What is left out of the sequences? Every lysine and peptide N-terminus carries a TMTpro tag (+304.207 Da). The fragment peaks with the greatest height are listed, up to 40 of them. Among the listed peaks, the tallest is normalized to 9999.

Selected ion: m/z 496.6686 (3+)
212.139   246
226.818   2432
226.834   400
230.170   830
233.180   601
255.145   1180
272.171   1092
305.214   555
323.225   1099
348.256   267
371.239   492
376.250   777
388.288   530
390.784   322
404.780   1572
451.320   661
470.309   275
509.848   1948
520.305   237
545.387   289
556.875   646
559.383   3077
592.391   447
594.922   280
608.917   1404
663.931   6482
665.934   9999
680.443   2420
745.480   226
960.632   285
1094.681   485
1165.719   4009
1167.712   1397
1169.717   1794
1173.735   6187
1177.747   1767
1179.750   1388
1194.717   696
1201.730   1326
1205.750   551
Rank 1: AKPIVVPR
Est. probability: 0.99
Other candidates: n/a
Molecular formula: C57[13C]14H124N14[15N]4O15; Error: -0.3 ppm; Matched intensity: 26%; Backbone bonds with an ion: 5 of 7; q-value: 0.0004; Source protein: Chromosomal replication initiator protein DnaA (dnaA, Q6MRS1)
Peak identities: 272.171: y2, 371.239: y3, 470.309: y4, 680.443: y6, 556.875: y7^2, 376.250: b1, 404.780: b2^2, 509.848: b4^2, 559.383: b5^2, 608.917: b6^2, 255.145: y2-NH3, 348.256: a1, 305.214: whole tag

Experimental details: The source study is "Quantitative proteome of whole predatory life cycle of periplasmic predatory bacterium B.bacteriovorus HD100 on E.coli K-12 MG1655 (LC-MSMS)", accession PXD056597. The sample is from Bdellovibrio bacteriovorus HD100. Proteolysis was carried out with trypsin. The mass spectrometer was Orbitrap Fusion Lumos.